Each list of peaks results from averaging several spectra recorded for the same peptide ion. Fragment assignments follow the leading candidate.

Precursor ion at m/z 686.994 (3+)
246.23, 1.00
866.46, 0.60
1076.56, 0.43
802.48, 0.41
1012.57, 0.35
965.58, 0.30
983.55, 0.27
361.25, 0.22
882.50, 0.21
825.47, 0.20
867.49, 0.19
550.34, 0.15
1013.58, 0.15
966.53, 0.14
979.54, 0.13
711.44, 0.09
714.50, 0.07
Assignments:
| m/z | ion |
|---|---|
| 246.23 | y(2) |
| 866.46 | y(8) |
| 1076.56 | y(10) |
| 965.58 | b(10)-H2O |
| 983.55 | b(10) |
| 361.25 | y(3) |
| 882.50 | b(9) |
| 825.47 | b(8) |
| 867.49 | y(8)+i |
| 550.34 | b(6) |
| 966.53 | b(10)-H2O+i |
| 979.54 | y(9) |
Interpretation: ALHGGNFQGTPIGVSM[Oxidation]DN[Deamidated]AR (90%)
Modifications: oxidation on M16 and deamidation on N18 | Chemical formula: C86H135N27O30S | Theoretical neutral mass: 2057.9589 Da | Matched intensity: 78% | Cleavages seen: 8 of 19

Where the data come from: Source species: Zea mays. MS2 fragmentation method: HCD. Fragments were measured at unit resolution, so match them within 0.5 m/z.